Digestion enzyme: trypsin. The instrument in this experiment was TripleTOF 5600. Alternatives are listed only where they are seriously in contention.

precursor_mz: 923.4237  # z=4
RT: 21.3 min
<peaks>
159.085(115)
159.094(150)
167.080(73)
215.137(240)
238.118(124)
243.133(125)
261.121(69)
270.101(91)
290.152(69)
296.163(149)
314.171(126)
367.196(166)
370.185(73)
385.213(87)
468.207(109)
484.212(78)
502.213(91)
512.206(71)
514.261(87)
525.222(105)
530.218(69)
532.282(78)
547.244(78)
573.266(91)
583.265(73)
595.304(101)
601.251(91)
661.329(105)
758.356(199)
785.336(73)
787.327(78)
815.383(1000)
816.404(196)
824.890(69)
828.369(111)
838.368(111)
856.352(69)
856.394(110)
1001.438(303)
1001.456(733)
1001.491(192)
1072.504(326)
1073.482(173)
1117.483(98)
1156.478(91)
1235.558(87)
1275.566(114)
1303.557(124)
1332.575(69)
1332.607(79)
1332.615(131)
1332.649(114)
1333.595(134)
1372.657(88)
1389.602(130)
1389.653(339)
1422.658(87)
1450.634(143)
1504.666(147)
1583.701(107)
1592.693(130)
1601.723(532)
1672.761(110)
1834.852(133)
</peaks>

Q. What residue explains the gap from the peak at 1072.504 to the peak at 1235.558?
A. The spacing comes out at 163.054. That corresponds to tyrosine (Y), residue mass 163.063.

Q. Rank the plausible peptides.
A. EIAAFFAQTSHETTGGWPSAPDGPYAWGYC(+57.02)FLR (prob. 99%)

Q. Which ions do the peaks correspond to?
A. 159.094 is W immonium | 215.137 is a2 | 243.133 is b2 | 261.121 is internal PY | 290.152 is internal AAF | 296.163 is b3-H2O | 314.171 is b3 | 367.196 is b4-H2O | 385.213 is b4 | 468.207 is internal PSAPD | 514.261 is b5-H2O | 532.282 is b5 | 595.304 is y4 | 661.329 is b6-H2O | 758.356 is y5 | 815.383 is y6 | 824.890 is b16^2 | 828.369 is y14-NH3^2 | 1001.456 is y7 | 1072.504 is y8 | 1235.558 is y9 | 1332.615 is b12 | 1389.653 is y11 | 1504.666 is y12 | 1583.701 is y13-H2O | 1601.723 is y13 | 1672.761 is y14 | 1834.852 is b17